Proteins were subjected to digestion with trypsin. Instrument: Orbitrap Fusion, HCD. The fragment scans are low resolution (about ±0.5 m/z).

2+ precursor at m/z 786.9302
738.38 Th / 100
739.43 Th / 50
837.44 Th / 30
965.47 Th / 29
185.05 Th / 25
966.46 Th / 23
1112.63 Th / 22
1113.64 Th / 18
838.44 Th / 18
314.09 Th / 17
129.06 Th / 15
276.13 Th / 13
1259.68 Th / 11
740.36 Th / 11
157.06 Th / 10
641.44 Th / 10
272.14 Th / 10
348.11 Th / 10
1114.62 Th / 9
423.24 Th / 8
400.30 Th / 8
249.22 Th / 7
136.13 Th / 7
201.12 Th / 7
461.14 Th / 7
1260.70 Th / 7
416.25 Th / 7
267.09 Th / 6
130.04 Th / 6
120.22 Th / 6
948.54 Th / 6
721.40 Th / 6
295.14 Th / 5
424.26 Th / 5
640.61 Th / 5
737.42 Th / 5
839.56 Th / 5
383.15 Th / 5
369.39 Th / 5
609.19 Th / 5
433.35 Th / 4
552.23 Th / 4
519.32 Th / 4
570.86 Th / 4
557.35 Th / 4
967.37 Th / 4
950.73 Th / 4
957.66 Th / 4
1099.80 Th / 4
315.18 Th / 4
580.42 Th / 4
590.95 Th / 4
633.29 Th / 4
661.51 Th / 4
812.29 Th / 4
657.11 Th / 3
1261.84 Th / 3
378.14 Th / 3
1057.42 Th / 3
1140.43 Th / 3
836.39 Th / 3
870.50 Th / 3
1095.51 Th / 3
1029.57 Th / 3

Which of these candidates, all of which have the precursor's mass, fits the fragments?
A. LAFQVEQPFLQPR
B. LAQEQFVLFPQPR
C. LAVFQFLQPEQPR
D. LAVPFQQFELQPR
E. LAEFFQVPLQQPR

Choose E, LAEFFQVPLQQPR. Number of matched b and y ions: 5 for A, 4 for B, 4 for C, 3 for D and 12 for E.

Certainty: 0.99
Ions assigned:
272.14 → y2
400.30 → y3
641.44 → y5
738.38 → y6
837.44 → y7
965.47 → y8
1112.63 → y9
1259.68 → y10
185.05 → b2
314.09 → b3
461.14 → b4
383.15 → y3-NH3
948.54 → y8-NH3
1095.51 → y9-NH3
433.35 → a4
580.42 → a5
157.06 → a2 or y1-H2O
739.43 → y6 M+1
838.44 → y7 M+1
1113.64 → y9 M+1
1260.70 → y10 M+1